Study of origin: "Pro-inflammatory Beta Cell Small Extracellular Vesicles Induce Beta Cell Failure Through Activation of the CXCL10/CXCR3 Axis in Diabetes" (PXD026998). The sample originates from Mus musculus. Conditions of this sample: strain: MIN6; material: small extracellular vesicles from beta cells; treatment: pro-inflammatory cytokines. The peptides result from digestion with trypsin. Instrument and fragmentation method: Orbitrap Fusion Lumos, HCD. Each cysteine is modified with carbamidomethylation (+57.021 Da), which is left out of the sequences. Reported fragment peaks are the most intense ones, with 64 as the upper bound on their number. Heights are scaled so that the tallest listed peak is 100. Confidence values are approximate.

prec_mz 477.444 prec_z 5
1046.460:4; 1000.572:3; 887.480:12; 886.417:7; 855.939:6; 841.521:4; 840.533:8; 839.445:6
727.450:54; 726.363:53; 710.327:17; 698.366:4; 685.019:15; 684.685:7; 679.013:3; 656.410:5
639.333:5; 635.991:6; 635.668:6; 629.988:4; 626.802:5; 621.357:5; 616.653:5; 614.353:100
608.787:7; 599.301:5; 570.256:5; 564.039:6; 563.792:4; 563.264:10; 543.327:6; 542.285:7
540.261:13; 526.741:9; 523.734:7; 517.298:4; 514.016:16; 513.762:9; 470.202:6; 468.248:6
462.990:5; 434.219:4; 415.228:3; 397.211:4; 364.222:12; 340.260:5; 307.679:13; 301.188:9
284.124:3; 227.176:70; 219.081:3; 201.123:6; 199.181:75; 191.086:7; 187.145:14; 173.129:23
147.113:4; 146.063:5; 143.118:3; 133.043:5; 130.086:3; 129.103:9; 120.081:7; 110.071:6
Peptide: MSIFGHSMGGHGALICALKNPGK
Probability correct: 0.99
Alternative assignments: nothing close
Monoisotopic mass: 2382.1759 Da
Share of listed intensity explained: 25%
Stretches of unproven order: M1-S2, S7-H11, G12-L14, P21-G22
Peak identities: 110.071 immonium H | 120.081 immonium F | 129.103 y1-H2O | 130.086 y1-NH3 | 133.043 immonium C(cam) | 147.113 y1 | 191.086 a2 | 219.081 b2 | 301.188 y3 | 364.222 y7(2+) | 415.228 y4 | 543.327 y5 | 616.653 y18(3+) | 621.357 y12(2+) | 635.668 y19(3+) | 656.410 y6 | 684.685 y20(3+) | 685.019 y20(3+) isotope | 727.450 y7 | 855.939 y17(2+) | 887.480 y8 | 1000.572 y9